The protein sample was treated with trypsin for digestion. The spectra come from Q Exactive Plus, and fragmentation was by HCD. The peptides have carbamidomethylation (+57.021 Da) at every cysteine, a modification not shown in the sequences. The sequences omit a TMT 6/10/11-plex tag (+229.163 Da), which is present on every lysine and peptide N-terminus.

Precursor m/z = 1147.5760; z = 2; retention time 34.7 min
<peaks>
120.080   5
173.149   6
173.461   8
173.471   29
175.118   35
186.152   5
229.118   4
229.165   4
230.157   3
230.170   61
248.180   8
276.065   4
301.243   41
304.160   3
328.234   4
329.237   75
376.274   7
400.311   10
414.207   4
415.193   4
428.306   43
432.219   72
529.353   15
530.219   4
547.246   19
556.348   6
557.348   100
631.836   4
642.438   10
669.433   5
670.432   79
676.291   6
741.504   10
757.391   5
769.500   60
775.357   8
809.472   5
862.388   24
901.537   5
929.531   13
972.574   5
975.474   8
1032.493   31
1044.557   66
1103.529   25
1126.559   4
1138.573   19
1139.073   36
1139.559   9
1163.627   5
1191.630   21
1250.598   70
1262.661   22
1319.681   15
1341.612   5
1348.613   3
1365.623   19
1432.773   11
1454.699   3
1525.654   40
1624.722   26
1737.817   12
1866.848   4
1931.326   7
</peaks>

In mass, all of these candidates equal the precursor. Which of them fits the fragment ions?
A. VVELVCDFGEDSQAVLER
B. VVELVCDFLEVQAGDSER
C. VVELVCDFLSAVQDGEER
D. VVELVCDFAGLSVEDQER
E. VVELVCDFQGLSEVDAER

Candidate D. A count of matched b and y ions gives 17 for A, 17 for B, 17 for C, 27 for D and 19 for E.

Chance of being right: 99%
Peak annotations:
immonium F 120.080
y1 175.118
internal-VE 229.118
intact tag 230.170
internal-CD 276.065
a1 301.243
y2 304.160
b1 329.237
a2 400.311
y3-H2O 414.207
y3-NH3 415.193
b2 428.306
y3 432.219
a3 529.353
y4-NH3 530.219
y4 547.246
b3 557.348
a4 642.438
b4 670.432
y5 676.291
a5 741.504
b5 769.500
y6 775.357
y7 862.388
a6 901.537
b6 929.531
y8 975.474
y9 1032.493
b7 1044.557
y10 1103.529
prec-H2O++ 1138.573
prec-NH3++ 1139.073
a8 1163.627
b8 1191.630
y11 1250.598
b9 1262.661
b10 1319.681
y12 1365.623
b11 1432.773
y13 1525.654
y14 1624.722
y15 1737.817
y16 1866.848